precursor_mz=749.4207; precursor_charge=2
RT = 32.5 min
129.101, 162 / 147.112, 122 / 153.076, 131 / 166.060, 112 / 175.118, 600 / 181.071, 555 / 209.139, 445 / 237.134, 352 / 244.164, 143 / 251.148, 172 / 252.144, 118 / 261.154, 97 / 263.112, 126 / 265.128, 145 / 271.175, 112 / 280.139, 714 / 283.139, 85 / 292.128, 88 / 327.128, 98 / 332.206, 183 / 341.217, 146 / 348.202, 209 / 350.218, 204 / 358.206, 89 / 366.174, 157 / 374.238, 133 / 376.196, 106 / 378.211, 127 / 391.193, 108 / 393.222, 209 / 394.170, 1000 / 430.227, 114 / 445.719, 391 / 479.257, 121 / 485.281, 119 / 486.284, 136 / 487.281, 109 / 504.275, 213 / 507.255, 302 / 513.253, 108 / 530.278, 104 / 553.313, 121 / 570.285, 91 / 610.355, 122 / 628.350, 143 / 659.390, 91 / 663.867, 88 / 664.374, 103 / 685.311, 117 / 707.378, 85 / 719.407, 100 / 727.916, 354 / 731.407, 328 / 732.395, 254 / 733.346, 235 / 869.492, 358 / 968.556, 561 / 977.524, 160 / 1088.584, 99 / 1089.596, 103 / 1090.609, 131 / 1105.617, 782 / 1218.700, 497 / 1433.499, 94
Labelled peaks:
m/z 129.101: y1-H2O
m/z 147.112: y1
m/z 153.076: a1
m/z 181.071: b1
m/z 252.144: a2
m/z 261.154: y2
m/z 280.139: b2
m/z 341.217: internal VQL
m/z 350.218: internal VLH
m/z 358.206: y3
m/z 393.222: b3
m/z 530.278: b4
m/z 553.313: y9^2
m/z 628.350: y5
m/z 659.390: y11^2
m/z 869.492: y7
m/z 968.556: y8
m/z 1088.584: y9-NH3
m/z 1089.596: y9-NH3 13C
m/z 1090.609: y9-NH3 13C2
m/z 1105.617: y9
m/z 1218.700: y10
Best hit: [Carbamyl]-HVLHVQLNRPNK
Confidence: 99%
Mods: carbamylation on the N-terminus
Molecular formula: C65H108N24O17
Error: -3.7 ppm
Bond coverage: 9 of 11

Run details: The sample material stems from Homo sapiens. Sample conditions: clinical group: histologically normal; time: adult; material: heart; extract: basic reversed-phase peptide fractionation; method: basic reversed-phase fractionation, LTQ Orbitrap Elite; fraction: 23. Enzyme used for proteolysis: trypsin. Tandem mass spectra were obtained by HCD.